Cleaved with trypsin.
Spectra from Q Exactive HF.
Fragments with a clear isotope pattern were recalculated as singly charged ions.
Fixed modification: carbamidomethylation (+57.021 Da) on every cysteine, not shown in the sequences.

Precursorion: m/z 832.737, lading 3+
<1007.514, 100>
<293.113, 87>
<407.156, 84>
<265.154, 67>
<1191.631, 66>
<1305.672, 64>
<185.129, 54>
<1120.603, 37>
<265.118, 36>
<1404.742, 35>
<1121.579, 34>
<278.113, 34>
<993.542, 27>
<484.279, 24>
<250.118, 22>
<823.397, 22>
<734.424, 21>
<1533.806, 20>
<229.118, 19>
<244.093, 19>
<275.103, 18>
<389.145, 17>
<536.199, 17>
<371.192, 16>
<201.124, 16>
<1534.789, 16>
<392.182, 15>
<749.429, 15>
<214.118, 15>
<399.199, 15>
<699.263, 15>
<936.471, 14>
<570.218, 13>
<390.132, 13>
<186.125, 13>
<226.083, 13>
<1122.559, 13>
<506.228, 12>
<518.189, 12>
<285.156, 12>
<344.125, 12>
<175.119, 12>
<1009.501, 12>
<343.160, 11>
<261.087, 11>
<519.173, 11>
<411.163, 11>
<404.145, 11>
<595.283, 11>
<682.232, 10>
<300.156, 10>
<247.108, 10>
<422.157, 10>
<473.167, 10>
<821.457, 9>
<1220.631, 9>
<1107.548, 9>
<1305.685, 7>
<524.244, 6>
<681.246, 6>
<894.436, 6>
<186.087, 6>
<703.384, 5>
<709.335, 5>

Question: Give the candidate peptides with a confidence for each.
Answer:
  AILDAIHSGELANVEYENYEVF [0.99]

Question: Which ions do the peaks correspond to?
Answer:
1007.514  b10+
407.156  int(YEN)
265.154  y2+
1191.631  b12+
185.129  b2+
1120.603  b11+
1404.742  b14+
484.279  b5+
734.424  b7+
1533.806  b15+
389.145  int(YEN-H2O)
536.199  int(EYEN)
371.192  int(GELA)
392.182  int(VEY)
570.218  int(YENY)
506.228  int(NVEY)
285.156  int(ANV)
343.160  int(NVE)
411.163  int(HSGE)
404.145  int(EYE-H2O)
300.156  int(LDA)
422.157  int(EYE)
821.457  b8+
1305.685  b13+

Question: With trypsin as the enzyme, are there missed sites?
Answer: No missed sites.